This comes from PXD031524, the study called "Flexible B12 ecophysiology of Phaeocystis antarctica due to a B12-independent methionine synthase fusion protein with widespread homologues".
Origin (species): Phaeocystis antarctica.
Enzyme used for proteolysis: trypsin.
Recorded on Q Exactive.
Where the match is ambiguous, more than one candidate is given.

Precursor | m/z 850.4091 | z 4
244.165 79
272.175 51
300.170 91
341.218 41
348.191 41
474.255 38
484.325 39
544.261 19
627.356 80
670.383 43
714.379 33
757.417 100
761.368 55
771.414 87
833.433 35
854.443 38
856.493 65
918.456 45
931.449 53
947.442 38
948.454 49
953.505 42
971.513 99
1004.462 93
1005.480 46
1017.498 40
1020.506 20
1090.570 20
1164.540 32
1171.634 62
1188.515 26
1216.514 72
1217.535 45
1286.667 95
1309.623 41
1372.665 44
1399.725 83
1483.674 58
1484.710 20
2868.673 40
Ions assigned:
- y9, 1004.46
- y2, 244.17
- b11, 1216.51
- b14, 1483.67
- y7, 761.37
- y13, 1372.67
- y8, 947.44
Proposed sequence: LRLDDEEGGC(cam)APLGPPFTTPTGIGWDVSSEPK, probability 60%
Observed mass: 3397.607 Da